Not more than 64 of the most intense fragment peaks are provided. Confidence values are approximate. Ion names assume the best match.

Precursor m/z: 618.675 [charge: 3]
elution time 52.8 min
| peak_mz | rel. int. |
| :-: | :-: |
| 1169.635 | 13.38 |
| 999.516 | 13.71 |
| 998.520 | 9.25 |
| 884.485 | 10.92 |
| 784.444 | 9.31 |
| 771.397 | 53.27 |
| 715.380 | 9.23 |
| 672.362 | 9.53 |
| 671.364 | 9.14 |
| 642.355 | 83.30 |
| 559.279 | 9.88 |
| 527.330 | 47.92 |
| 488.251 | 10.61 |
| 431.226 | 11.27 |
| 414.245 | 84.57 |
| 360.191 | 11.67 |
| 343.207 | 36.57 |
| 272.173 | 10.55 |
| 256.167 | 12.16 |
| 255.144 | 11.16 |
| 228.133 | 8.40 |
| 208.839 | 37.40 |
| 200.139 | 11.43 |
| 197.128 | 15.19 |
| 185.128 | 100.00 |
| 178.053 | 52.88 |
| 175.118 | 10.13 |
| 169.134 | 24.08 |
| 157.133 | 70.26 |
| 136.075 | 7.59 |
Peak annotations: y1 +R = 175.118, y2 +P = 272.173, y3 +A = 343.207, y4 +A = 414.245, y5 +I = 527.330, y6 +D = 642.355, y7 +E = 771.397, y8 +L = 884.485, y9 +N = 998.520, b2 +AL = 185.128, b3 +A = 256.167, y2-NH3 = 255.144, a2 = 157.133, internal PV-CO = 169.134, internal PV = 197.128, internal IN-CO = 200.139, internal IN = 228.133, internal PVY = 360.191, internal APVY = 431.226, internal PVYAG = 488.251, Y immonium = 136.075
Possible sequences: {"ALAPVYAGINLEDIAAPR": "99%"}
Calculated monoisotopic mass: 1853.0047 Da; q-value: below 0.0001; Protein: Malic enzyme (RAM_43745, A0A9R0UDR4); Residues: 199-216; Organism: Amycolatopsis mediterranei; Precursor neutral mass: 1853.003 Da

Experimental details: Species sampled: Amycolatopsis mediterranei S699. Sample conditions: material: cells. Enzyme used for proteolysis: trypsin. The measurements were made on Q Exactive.